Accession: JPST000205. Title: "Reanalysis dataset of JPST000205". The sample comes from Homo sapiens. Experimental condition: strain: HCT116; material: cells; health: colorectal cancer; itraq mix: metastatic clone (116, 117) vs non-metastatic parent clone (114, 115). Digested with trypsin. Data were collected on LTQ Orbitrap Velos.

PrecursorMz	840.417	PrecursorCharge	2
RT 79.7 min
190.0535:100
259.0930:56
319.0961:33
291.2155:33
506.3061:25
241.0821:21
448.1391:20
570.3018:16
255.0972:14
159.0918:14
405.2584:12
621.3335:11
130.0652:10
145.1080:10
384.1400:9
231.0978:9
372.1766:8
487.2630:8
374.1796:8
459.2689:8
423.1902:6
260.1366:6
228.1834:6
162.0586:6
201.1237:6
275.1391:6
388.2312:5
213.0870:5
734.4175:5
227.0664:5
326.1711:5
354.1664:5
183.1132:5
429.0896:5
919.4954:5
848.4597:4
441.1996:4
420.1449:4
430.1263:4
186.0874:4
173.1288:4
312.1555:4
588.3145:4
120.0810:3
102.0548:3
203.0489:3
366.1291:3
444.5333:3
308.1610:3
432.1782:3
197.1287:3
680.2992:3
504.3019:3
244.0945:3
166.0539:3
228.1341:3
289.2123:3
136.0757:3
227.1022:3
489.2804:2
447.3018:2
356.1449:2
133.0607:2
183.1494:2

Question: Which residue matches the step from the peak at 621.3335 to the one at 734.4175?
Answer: The separation is 113.0840, consistent with leucine or isoleucine (L/I) at residue mass 113.0841.

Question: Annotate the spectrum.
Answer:
291.2155: y1 +K[+144.1021]
405.2584: y2 +N
506.3061: y3 +T
621.3335: y4 +D
734.4175: y5 +L
848.4597: y6 +N
919.4954: y7 +A
190.0535: b1 +[+42.0106]-M[+15.9949]
319.0961: b2 +E
448.1391: b3 +E
388.2312: y2-NH3
489.2804: y3-NH3
255.0972: b2-CH4SO
384.1400: b3-CH4SO
430.1263: b3-H2O
162.0586: a1
420.1449: a3
173.1288: int(IS-CO)
183.1132: int(IS-H2O)
186.0874: int(AN)
201.1237: int(IS)
228.1341: int(NL)
231.0978: int(EE-CO)
241.0821: int(EE-H2O)
259.0930: int(EE)
354.1664: int(EEI-H2O)
372.1766: int(EEI)
102.0548: imm. E
145.1080: tag ion

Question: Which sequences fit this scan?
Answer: [+42.0106]-M[+15.9949]EEISLANLDTNK[+144.1021], probability 99%